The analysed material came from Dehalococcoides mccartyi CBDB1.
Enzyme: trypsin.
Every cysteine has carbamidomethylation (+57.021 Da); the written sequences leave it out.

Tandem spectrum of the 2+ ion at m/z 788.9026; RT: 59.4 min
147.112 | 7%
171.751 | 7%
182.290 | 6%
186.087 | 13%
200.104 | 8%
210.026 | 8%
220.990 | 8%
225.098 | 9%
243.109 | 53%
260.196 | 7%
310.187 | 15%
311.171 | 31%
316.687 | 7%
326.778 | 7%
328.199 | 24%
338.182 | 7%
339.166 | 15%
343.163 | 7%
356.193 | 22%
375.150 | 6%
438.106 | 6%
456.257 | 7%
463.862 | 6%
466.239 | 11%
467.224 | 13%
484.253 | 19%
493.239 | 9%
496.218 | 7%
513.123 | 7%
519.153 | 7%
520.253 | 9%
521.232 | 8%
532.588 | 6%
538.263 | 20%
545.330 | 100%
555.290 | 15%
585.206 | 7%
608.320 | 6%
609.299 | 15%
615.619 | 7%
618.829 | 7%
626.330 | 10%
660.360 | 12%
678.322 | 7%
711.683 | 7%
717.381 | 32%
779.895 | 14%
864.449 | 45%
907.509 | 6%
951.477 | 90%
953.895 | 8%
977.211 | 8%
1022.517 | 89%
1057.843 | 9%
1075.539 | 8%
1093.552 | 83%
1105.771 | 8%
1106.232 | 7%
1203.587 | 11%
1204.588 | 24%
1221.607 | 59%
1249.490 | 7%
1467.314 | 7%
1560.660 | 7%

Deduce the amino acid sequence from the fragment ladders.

Neutral mass 1575.791 Da (precursor m/z 788.9026, 2+).

y ions read from the C-terminal end; the starting point is water plus a proton (19.018):
y1 147.112: +128.094 = K
y2 260.196: +113.084 = L/I
y? 545.330: +285.134 = possibly E + R, or V + W (order not shown)
y? 660.360: +115.030 = D
y? 717.381: +57.021 = G
y? 864.449: +147.068 = F
y? 951.477: +87.028 = S
y? 1022.517: +71.040 = A
y? 1093.552: +71.035 = A
y? 1221.607: +128.055 = Q
From the last y ion up to MH+: 355.19 = unidentified residues

From the N-terminus, the b series, with one proton (1.007) as its origin:
b2 186.087: +185.080 = possibly A + N, or G + Q (order not shown)
b3 243.109: +57.022 = G
b4 356.193: +113.084 = L/I
b5 484.253: +128.060 = Q
b6 555.290: +71.037 = A
b7 626.330: +71.040 = A

What the steps support is [gap 185.080]GLQAASFGD[gap 285.134]LK; they leave the rest open. Any L could be I.

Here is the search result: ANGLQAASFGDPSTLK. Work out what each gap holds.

- AN: calculated 185.080, observed 185.080
- PST: calculated 285.132, observed 285.134
The whole peptide comes to 1575.789 Da, against 1575.791 measured.

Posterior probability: 98%
Interpreted peaks: y1 +K = 147.112; y2 +L = 260.196; y5 +PST = 545.330; y6 +D = 660.360; y7 +G = 717.381; y8 +F = 864.449; y9 +S = 951.477; y10 +A = 1022.517; y11 +A = 1093.552; y12 +Q = 1221.607; b2 +AN = 186.087; b3 +G = 243.109; b4 +L = 356.193; b5 +Q = 484.253; b6 +A = 555.290; b7 +A = 626.330; y11-18 = 1075.539; y12-18 = 1203.587; y12-17 = 1204.588; b3-18 = 225.098; b4-18 = 338.182; b4-17 = 339.166; b5-18 = 466.239; b5-17 = 467.224; b6-17 = 538.263; b7-18 = 608.320; b7-17 = 609.299; a4 = 328.199; a5 = 456.257; precursor-18(2+) = 779.895; int. QA = 200.104